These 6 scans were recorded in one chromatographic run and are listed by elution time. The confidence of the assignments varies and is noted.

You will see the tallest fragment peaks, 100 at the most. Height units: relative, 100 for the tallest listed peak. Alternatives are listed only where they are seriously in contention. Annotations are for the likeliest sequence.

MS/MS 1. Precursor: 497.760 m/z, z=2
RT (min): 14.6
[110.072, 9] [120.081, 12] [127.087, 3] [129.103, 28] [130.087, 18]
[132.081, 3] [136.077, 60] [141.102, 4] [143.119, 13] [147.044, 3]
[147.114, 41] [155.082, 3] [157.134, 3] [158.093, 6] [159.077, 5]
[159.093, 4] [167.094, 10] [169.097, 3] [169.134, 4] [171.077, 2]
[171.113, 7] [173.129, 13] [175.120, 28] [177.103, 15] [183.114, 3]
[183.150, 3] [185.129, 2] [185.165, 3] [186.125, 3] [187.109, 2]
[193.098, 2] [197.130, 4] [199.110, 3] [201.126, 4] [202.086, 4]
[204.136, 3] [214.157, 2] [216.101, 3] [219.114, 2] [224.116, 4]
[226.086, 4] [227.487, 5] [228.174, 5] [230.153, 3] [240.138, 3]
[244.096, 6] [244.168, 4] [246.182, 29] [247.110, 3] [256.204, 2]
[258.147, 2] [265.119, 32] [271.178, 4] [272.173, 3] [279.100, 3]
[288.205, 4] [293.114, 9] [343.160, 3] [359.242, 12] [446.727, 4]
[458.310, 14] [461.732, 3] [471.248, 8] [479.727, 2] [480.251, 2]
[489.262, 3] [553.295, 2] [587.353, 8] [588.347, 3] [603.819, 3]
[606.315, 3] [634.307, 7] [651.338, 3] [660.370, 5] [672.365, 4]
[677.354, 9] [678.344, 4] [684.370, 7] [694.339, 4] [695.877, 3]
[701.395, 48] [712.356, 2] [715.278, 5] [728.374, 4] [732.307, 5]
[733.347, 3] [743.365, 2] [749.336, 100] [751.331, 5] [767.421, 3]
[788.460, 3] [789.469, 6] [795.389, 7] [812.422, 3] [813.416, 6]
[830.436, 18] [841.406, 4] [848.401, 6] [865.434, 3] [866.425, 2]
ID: no peptide assigned
Precursor neutral mass: 993.505 Da

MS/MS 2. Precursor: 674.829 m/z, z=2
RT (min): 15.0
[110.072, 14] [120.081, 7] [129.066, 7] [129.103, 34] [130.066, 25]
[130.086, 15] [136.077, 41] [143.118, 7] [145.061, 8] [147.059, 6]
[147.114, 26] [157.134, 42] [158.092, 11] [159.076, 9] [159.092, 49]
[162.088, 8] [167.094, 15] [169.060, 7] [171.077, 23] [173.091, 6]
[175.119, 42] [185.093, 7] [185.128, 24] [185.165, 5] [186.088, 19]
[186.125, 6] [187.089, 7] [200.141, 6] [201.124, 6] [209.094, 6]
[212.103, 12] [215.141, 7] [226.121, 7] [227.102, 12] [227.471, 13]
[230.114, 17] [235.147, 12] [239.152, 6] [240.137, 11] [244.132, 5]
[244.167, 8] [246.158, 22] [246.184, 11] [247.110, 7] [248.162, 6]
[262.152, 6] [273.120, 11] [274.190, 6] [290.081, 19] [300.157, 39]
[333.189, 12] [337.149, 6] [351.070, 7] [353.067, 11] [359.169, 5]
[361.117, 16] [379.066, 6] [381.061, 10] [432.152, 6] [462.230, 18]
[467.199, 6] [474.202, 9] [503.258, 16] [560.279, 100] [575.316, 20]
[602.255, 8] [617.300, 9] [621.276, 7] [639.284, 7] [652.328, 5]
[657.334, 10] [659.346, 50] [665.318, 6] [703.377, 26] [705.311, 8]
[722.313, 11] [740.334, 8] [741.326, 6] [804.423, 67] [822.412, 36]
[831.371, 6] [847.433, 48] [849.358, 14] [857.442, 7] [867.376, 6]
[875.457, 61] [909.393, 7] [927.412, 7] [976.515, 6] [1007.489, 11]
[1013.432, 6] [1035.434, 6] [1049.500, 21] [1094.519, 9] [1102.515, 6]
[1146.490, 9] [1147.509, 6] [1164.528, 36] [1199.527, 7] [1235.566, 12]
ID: not identified
Precursor neutral mass: 1347.643 Da

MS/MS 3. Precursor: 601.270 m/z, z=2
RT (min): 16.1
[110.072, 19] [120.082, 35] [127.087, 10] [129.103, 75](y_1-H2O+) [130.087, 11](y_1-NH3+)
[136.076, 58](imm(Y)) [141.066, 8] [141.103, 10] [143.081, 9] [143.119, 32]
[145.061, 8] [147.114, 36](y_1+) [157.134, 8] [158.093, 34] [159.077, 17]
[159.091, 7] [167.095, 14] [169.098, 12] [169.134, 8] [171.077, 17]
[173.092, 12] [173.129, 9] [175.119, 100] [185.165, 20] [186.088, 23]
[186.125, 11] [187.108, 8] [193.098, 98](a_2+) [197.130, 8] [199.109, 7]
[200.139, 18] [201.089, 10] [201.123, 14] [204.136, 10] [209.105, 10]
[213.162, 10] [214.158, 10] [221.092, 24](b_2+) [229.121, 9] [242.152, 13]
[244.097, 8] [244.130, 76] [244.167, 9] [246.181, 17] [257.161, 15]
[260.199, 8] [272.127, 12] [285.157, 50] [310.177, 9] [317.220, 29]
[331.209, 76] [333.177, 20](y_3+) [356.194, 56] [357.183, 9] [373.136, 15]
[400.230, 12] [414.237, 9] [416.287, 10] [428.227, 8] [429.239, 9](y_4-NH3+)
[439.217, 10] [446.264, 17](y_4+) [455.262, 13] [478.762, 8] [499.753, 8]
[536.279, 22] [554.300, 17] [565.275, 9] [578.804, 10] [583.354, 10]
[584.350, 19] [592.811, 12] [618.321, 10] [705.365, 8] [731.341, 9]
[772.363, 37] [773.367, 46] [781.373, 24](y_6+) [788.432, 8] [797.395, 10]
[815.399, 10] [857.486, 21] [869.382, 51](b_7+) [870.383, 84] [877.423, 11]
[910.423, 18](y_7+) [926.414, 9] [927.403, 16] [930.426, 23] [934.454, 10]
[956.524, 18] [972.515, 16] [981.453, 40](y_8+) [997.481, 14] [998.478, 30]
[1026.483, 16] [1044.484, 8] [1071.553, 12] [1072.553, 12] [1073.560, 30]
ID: GYAED[Carbamidomethyl]YLGEK
How sure: 70%
Other contenders: something unlisted, probability 30%
Precursor neutral mass: 1200.525 Da

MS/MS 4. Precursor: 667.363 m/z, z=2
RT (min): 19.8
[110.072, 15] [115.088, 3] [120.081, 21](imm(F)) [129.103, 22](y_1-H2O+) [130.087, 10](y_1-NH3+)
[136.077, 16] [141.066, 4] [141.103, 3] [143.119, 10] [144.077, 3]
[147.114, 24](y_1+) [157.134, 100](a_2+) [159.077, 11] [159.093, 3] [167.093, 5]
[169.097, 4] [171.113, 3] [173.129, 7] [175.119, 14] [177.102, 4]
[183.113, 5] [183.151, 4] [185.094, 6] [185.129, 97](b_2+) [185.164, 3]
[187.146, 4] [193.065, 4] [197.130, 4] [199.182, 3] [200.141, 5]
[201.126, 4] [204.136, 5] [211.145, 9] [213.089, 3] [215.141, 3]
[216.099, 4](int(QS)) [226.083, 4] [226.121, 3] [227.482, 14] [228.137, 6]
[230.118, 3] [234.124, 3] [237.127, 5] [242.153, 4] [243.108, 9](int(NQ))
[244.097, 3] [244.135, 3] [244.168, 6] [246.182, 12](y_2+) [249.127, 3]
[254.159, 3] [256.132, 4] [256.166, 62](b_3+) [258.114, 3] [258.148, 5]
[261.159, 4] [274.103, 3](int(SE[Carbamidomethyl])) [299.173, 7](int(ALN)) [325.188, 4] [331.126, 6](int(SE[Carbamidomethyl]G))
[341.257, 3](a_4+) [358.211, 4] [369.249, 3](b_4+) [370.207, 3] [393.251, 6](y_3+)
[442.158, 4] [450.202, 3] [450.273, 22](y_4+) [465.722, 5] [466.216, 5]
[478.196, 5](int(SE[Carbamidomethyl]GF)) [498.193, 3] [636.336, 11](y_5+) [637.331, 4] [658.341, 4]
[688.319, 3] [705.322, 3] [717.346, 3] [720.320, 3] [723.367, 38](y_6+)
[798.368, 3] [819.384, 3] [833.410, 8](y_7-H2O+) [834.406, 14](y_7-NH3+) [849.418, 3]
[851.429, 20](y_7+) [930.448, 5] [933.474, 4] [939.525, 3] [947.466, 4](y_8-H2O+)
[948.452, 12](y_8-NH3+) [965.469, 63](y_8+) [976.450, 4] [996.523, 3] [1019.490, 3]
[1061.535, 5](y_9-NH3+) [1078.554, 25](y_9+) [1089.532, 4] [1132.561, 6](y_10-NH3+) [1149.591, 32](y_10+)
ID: ALALNQSE[Carbamidomethyl]GFVK
How sure: 90%
Modifications: carbamidomethylation on E8; Explained intensity: 67%; Bond coverage: 10 of 11; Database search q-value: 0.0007; Precursor neutral mass: 1332.711 Da

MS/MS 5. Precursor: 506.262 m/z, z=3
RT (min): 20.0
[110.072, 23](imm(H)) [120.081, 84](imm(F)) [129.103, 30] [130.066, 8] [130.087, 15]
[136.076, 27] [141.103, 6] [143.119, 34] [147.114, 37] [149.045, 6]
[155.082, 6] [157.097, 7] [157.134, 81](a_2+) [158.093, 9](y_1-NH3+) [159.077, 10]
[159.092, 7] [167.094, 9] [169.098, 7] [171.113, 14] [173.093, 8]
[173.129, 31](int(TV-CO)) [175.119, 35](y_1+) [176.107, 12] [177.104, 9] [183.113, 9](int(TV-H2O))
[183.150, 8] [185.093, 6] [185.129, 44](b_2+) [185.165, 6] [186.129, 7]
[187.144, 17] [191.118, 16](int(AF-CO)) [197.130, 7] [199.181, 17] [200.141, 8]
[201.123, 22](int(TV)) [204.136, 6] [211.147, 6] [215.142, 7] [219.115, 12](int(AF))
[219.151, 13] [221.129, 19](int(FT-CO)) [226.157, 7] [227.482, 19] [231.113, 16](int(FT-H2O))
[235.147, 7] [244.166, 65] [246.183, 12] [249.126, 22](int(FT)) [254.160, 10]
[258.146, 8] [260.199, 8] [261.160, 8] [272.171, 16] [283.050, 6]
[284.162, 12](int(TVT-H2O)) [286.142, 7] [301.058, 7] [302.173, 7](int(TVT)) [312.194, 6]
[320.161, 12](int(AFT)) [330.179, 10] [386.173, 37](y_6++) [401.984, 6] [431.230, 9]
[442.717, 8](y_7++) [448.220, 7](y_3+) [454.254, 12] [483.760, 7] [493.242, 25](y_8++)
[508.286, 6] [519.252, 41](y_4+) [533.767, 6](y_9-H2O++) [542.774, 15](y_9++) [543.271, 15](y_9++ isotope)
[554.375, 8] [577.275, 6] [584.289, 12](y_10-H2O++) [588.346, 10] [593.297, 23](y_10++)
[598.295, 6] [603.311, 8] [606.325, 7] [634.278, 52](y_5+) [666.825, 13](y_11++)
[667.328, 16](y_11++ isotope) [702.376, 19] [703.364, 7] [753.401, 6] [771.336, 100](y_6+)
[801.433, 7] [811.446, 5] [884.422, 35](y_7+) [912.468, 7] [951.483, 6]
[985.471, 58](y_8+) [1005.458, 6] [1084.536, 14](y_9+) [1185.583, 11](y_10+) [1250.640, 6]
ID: LAFTVTIHDAE[Carbamidomethyl]SR
How sure: 75%
Other contenders: something unlisted, probability 25%
Precursor neutral mass: 1515.764 Da

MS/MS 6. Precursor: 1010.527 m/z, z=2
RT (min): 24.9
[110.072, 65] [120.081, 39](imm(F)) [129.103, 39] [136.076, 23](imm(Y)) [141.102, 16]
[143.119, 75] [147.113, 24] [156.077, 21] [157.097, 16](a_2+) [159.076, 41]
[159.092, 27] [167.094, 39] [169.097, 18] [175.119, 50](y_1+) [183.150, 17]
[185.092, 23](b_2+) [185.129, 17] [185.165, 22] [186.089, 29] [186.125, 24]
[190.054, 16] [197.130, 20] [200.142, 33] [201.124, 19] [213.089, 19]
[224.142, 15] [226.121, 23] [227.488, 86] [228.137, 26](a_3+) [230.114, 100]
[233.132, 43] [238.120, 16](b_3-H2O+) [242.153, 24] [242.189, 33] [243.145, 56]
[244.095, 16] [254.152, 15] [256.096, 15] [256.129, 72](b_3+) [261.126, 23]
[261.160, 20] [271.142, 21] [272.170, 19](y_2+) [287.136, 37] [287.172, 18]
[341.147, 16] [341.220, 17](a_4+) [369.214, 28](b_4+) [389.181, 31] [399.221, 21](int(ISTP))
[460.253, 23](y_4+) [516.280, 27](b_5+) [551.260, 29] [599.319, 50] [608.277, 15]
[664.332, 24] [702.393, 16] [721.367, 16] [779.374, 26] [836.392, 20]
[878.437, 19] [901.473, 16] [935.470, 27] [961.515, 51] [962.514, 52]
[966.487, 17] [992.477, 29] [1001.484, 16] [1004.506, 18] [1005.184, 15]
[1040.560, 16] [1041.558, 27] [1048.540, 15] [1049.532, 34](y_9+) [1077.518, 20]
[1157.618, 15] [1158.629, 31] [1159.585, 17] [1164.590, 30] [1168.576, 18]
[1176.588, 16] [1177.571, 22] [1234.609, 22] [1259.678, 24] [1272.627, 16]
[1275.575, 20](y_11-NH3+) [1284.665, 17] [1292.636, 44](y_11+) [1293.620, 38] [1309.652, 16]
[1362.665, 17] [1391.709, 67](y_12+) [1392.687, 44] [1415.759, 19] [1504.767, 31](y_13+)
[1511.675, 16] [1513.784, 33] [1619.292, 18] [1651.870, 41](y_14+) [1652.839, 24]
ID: SPAIFIVQN[Deamidated]NQYAISTPR
How sure: 70%
Other contenders: SPAIFIVQ[Deamidated]NNQYAISTPR, probability 25%
The peaks do not settle the modification site.
Precursor neutral mass: 2019.039 Da

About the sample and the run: Peptides were generated by digestion with trypsin. Measured on Q Exactive HF (HCD).